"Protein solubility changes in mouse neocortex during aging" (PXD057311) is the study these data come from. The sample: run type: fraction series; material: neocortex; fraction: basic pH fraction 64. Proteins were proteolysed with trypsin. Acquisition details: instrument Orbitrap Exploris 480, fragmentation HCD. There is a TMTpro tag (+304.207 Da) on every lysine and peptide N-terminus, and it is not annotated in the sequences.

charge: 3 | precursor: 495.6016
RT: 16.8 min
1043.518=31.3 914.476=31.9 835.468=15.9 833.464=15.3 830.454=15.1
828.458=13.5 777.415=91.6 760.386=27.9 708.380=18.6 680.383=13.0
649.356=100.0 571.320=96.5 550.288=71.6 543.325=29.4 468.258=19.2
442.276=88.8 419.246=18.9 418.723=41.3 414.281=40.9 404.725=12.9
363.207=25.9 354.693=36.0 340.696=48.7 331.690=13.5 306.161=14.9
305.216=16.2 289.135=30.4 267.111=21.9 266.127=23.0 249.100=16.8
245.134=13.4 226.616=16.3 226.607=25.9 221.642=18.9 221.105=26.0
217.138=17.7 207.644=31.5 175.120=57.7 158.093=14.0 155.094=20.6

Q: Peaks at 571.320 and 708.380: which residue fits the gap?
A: The match is histidine (H): gap 137.060, residue mass 137.059.

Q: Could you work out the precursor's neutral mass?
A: Evaluating 3 × (m/z − 1.00728) gives 1483.783 Da.

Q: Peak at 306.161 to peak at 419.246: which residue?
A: gap=113.085; residue=leucine or isoleucine (L/I); residue mass=113.084

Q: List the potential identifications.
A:
1) HEHQVMLMR - 0.99

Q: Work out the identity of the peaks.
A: y1 at 175.120 | y2 at 306.161 | y3 at 419.246 | y4 at 550.288 | y5 at 649.356 | y6 at 777.415 | y7 at 914.476 | y8 at 1043.518 | b1 at 442.276 | b1 2+ at 221.642 | b2 at 571.320 | b3 at 708.380 | b3 2+ at 354.693 | b4 2+ at 418.723 | b5 2+ at 468.258 | y1-NH3 at 158.093 | y2-NH3 at 289.135 | y6-NH3 at 760.386 | a1 at 414.281 | a2 at 543.325 | a3 at 680.383 | int(ML-CO) at 217.138 | int(ML) at 245.134 | int(EH-H2O) at 249.100 | int(HQ) at 266.127 | int(EH) at 267.111 | whole tag at 305.216